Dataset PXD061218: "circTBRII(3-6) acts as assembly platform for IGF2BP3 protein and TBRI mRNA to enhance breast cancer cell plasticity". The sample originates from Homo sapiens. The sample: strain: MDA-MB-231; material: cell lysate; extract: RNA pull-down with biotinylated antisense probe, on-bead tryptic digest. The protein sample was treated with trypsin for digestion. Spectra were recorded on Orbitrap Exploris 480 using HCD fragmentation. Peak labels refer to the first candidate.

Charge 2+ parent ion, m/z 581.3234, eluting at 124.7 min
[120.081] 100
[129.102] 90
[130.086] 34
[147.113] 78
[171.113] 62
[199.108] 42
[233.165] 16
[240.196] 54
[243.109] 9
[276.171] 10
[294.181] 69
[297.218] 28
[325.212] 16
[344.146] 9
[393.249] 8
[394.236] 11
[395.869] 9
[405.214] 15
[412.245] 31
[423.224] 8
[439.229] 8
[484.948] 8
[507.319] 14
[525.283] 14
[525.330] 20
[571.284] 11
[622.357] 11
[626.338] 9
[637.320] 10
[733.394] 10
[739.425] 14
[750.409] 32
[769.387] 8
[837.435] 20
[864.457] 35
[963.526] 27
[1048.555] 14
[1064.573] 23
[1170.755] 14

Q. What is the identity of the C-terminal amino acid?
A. K, lysine.

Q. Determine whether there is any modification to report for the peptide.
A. No, none to report.

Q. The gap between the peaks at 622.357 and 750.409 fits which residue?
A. The observed gap, 128.052, agrees with the residue mass of glutamine (Q), 128.059.

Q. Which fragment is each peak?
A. immonium F at 120.081, y1-H2O at 129.102, y1-NH3 at 130.086, y1 at 147.113, a2 at 171.113, b2 at 199.108, internal-NQ at 243.109, y2-H2O at 276.171, y2 at 294.181, y3 at 393.249, y5 at 622.357, y6-NH3 at 733.394, y6 at 750.409, b7 at 769.387, y7 at 864.457, y8 at 963.526, y9 at 1064.573

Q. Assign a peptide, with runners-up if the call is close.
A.
- PTVNQTQVFK, fairly high

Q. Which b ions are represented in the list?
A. b2 and b7.

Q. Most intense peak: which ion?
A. At m/z 120.081: immonium F, corresponding to the immonium ion of phenylalanine.